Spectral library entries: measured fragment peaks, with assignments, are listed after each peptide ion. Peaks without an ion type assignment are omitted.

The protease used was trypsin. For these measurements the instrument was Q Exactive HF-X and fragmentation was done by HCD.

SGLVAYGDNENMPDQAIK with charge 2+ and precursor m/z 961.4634
130.088 7 y1-NH3
136.077 7 Imm-Y
147.115 17 y1
258.148 100 b3
260.200 11 y2
329.224 18 a4
331.238 12 y3
339.208 8 b4-H2O
357.217 36 b4
400.261 22 a5
410.246 13 b5-H2O
412.188 9 int(PDQA)
428.256 37 b5
459.298 16 y4
525.273 9 int(PDQAI)
563.325 9 a6
573.311 7 b6-H2O
591.322 11 b6
671.381 94 y6
802.423 18 y7
916.465 19 y8
1045.510 11 y9
1159.549 19 y10
1274.583 13 y11
1314.584 6 y12-NH3
1331.606 70 y12
1494.673 45 y13
1565.713 34 y14
Probability correct: 0.99

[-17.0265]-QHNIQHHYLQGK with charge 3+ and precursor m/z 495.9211
110.073 87 Imm-H
129.104 100 y1-H2O
130.088 17 y1-NH3
136.077 22 Imm-Y
147.114 23 y1
187.110 32 y2-NH3
204.136 38 y2
221.106 53 a2
249.101 69 b2
363.145 44 b3
373.208 62 y6++
439.711 18 b7++
441.739 17 y7++
445.285 20 y4
476.230 32 b4
490.249 18 p-NH3+++
562.312 15 y9++
604.291 19 b5
608.343 32 y5
619.335 28 y10++
745.409 19 y6
Probability correct: 0.99